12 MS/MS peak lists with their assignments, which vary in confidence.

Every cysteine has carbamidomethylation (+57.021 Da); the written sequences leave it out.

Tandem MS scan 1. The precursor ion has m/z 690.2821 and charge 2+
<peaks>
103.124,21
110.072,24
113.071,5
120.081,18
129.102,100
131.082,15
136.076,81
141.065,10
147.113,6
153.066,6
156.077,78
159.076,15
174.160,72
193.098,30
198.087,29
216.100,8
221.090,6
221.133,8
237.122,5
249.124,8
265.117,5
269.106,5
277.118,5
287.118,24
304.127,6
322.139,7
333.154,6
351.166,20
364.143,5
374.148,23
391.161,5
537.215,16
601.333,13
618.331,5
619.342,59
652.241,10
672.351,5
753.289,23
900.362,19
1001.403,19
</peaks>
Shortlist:
#1 ASGYTFTDYAM[+15.9949]H, near certain
PTMs: oxidation on M11
Calculated monoisotopic mass: 1378.5500 Da
Bond coverage: 9 of 11
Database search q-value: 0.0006
Specificity: one end was not made by the enzyme
Residues whose order the peaks leave open: A1-S2, A10-M11
Peak identities:
imm. Y 136.076
y1+ 156.077
GY-CO internal 193.098
b3-H2O+ 198.087
imm. H 110.072
y6+ 753.289
y3+ 374.148
y7+ 900.362
y8+ 1001.403
imm. F 120.081
y4+ 537.215
a2+ 131.082
b2+ 159.076
y5+ 652.241
b2-H2O+ 141.065
b3+ 216.100
TF internal 249.124
GYT internal 322.139
GY internal 221.090
GYT-H2O internal 304.127
YT internal 265.117
YT-CO internal 237.122

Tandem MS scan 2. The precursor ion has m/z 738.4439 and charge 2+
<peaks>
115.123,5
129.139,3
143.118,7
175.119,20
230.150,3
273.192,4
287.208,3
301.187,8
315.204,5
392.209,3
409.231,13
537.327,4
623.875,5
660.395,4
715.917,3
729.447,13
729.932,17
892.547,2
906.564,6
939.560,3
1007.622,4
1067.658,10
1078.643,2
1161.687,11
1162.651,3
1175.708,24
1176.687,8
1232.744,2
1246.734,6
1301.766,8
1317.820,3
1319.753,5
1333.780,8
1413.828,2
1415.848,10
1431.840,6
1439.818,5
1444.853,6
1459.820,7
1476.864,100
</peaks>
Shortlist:
#1 KSAPATGGVK[+42.0470]KPHR, long shot
#2 K[+42.0470]SAPATGGVKKPHR, long shot
The peaks do not settle the modification site.
Peak identities (best match):
y1+ 175.119
parent-NH3++ 729.932
y3+ 409.231
b11+ 1067.658
b13+ 1301.766
y4+ 537.327
b10+ 939.560

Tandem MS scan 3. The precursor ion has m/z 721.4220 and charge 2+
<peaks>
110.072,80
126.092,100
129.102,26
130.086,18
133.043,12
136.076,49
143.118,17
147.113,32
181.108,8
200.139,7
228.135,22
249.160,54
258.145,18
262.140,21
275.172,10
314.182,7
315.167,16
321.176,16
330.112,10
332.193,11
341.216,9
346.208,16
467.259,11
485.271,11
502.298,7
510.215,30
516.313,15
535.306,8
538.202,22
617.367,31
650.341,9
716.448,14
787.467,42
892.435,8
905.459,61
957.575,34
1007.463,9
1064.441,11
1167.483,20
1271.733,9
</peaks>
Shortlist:
#1 NSLLGAVAGLGPLIF, long shot
#2 QGRPVSRNLTVSK, long shot
More than one sequence is compatible with the scan.
Peak identities (best match):
y8+ 787.467
y10+ 957.575
b3+ 315.167
y7+ 716.448
b5+ 485.271
b5-H2O+ 467.259

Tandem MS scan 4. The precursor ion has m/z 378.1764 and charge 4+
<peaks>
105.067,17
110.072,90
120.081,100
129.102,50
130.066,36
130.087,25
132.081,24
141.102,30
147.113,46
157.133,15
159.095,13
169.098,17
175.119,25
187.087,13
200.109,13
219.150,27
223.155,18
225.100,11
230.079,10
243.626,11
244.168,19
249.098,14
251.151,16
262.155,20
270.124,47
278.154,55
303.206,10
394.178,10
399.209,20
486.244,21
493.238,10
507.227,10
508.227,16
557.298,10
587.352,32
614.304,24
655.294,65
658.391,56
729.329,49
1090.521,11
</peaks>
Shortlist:
#1 EWSQHIN[+0.9840]GASHSR, near certain
PTMs: deamidation on N7
Calculated monoisotopic mass: 1508.6757 Da
Bond coverage: 6 of 12
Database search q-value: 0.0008
Residues whose order the peaks leave open: E1-I6, G8-A9
Peak identities:
imm. H 110.072
y7+ 729.329
y1+ 175.119
y6+ 614.304
y4+ 486.244
y2+ 262.155
y3+ 399.209
y3++ 200.109
y4++ 243.626

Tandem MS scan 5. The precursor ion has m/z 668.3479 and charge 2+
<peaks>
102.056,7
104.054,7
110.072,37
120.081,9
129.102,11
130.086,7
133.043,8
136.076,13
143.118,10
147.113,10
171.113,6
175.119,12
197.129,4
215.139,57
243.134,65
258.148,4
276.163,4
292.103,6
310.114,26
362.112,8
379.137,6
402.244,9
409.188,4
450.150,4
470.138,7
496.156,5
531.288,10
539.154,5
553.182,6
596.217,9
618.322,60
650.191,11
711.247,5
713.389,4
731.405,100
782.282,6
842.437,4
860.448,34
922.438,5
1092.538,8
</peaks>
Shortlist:
#1 NTKMEISELNR with an M+1 precursor, very likely
PTMs: none
Calculated monoisotopic mass: 1333.6660 Da
Bond coverage: 6 of 10
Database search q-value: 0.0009
Residues whose order the peaks leave open: N1-M4, L9-N10
Peak identities:
y6+ 731.405
y5+ 618.322
y7+ 860.448
y1+ 175.119
y4+ 531.288
y3+ 402.244
imm. M 104.054
imm. E 102.056
y6-H2O+ 713.389
y7-H2O+ 842.437

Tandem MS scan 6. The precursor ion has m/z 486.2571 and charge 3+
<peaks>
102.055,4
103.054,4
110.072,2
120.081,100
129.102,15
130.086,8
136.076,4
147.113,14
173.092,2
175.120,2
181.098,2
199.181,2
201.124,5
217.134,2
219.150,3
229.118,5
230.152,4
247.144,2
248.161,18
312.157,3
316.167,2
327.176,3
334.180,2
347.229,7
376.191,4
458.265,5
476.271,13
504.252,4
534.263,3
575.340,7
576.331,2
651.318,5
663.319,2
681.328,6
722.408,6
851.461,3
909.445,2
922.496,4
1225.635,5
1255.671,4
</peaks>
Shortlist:
#1 SLGM[+31.9898]IFEKRSTR, long shot
Peak identities:
imm. F 120.081
b6+ 681.328
b2+ 201.124
a3+ 230.152
imm. E 102.055
b5+ 534.263
y1+ 175.120
b6-H2O+ 663.319

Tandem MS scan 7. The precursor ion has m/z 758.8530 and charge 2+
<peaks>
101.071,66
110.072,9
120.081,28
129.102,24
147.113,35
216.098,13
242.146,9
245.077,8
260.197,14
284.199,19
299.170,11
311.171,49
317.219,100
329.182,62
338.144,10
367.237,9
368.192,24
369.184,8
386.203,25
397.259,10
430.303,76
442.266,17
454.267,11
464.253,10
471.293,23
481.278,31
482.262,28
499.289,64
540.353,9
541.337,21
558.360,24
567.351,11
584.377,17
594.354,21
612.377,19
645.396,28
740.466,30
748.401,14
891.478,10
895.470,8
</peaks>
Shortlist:
#1 EHAPSIIFMDEID, long shot
Peak identities:
imm. F 120.081
b7+ 748.401
b3+ 338.144
imm. H 110.072
b8+ 895.470

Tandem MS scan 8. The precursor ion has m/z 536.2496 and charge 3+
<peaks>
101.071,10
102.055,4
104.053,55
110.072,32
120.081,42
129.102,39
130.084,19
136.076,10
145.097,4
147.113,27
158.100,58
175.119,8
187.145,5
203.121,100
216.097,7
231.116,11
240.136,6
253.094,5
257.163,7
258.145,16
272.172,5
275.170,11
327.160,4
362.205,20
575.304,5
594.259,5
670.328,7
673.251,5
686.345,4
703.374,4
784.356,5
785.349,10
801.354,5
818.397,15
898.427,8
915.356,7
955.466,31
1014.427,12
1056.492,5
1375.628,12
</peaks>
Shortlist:
#1 MVGDFTHDQNVSQK with an M+1 precursor, near certain
PTMs: none
Calculated monoisotopic mass: 1604.7253 Da
Bond coverage: 9 of 13
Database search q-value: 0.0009
Residues whose order the peaks leave open: M1-V2, G3-F5, N10-V11
Peak identities:
a2+ 203.121
imm. M 104.053
imm. F 120.081
y1-H2O+ 129.102
imm. H 110.072
y8+ 955.466
y1+ 147.113
y3+ 362.205
y1-NH3+ 130.084
y2-NH3+ 258.145
y7+ 818.397
y12+ 1375.628
b2+ 231.116
y2+ 275.170
imm. Q 101.071
y2-H2O+ 257.163
SQ internal 216.097
y9+ 1056.492
y5+ 575.304
HD internal 253.094
y6+ 703.374
y6-NH3+ 686.345

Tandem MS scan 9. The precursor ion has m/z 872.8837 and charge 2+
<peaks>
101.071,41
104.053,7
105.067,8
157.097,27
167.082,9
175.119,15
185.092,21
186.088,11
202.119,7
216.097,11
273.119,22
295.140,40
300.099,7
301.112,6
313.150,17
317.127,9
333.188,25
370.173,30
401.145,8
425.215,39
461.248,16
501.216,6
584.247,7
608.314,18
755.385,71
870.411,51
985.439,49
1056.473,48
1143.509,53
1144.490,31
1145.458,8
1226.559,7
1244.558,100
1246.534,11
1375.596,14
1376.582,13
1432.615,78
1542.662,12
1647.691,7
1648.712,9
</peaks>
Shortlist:
#1 PSQGMTSADDFFQGTR, near certain
PTMs: none
Calculated monoisotopic mass: 1743.7522 Da
Bond coverage: 14 of 15
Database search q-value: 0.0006
Residues whose order the peaks leave open: G14-T15
Peak identities:
y11+ 1244.558
y13+ 1432.615
y6+ 755.385
y10+ 1143.509
y7+ 870.411
y8+ 985.439
y9+ 1056.473
imm. Q 101.071
b3-H2O+ 295.140
b4+ 370.173
a2+ 157.097
y3+ 333.188
SQG internal 273.119
b2+ 185.092
y5+ 608.314
b3+ 313.150
y4+ 461.248
y1+ 175.119
y12+ 1375.596
y14-H2O+ 1542.662
SQ internal 216.097
QG internal 186.088
QGM internal 317.127
b2-H2O+ 167.082
y11-H2O+ 1226.559
imm. M 104.053
y15+ 1647.691
b6-H2O+ 584.247
b5+ 501.216

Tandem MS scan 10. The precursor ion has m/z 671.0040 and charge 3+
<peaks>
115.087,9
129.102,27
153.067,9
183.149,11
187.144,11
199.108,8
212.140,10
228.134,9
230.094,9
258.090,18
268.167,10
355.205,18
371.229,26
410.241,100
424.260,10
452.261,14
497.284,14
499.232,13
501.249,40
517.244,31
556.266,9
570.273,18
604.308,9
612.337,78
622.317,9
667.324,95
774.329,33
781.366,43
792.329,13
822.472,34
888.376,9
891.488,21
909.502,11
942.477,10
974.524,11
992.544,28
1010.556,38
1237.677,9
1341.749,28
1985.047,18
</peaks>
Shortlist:
#1 KLEPSGPISTINPCP[+15.9949]PCK, long shot
#2 KLEPSGPISTINPCPP[+15.9949]CK, long shot
#3 KLEPSGPISTINP[+15.9949]CPPCK, long shot
The peaks do not settle the modification site.
Peak identities (best match):
b6+ 612.337
b10+ 1010.556
b8+ 822.472
y6+ 774.329
y4+ 517.244
b10-H2O+ 992.544
y1-H2O+ 129.102
b3+ 371.229
b9-H2O+ 891.488
y4-H2O+ 499.232
b9+ 909.502
GPI internal 268.167
b12+ 1237.677
y7+ 888.376

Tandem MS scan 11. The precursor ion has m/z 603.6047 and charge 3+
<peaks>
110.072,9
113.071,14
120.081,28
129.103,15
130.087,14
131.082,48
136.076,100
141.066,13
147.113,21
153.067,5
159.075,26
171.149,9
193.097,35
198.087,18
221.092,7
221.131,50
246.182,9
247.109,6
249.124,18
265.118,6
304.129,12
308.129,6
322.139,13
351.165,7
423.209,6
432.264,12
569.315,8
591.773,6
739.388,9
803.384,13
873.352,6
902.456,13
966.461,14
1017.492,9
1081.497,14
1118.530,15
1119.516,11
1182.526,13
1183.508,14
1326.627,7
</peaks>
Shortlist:
#1 ASGYTFTDYAM[+31.9898]HWVK, very likely
PTMs: dioxidation on M11
Calculated monoisotopic mass: 1807.7876 Da
Bond coverage: 9 of 14
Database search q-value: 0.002
Residues whose order the peaks leave open: A1-S2, G3-F6, A10-M11
Peak identities:
imm. Y 136.076
TF-CO internal 221.131
a2+ 131.082
GY-CO internal 193.097
imm. F 120.081
b2+ 159.075
y1+ 147.113
b3-H2O+ 198.087
TF internal 249.124
y1-H2O+ 129.103
y1-NH3+ 130.087
y8+ 1081.497
y7+ 966.461
GYT internal 322.139
b2-H2O+ 141.066
y6+ 803.384
y9+ 1182.526
y3+ 432.264
GYT-H2O internal 304.129
imm. H 110.072
y2+ 246.182
y4+ 569.315
GY internal 221.092
YT internal 265.118
YT-H2O internal 247.109
y9++ 591.773

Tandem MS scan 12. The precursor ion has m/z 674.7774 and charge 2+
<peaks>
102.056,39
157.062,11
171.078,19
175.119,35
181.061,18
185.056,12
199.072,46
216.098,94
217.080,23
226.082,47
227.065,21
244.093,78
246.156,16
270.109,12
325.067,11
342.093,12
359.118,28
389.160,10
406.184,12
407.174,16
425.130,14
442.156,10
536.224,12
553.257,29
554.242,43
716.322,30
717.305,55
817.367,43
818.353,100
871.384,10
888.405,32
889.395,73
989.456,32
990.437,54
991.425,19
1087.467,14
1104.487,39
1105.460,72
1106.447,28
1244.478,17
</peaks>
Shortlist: none found

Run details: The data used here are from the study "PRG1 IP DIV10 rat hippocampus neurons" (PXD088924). Sampled organism(s): Rattus norvegicus. The protease here was trypsin. Measured on Q Exactive HF-X. Peaks come from MaxQuant's processed lists, in which most multiply charged fragments are given as 1+.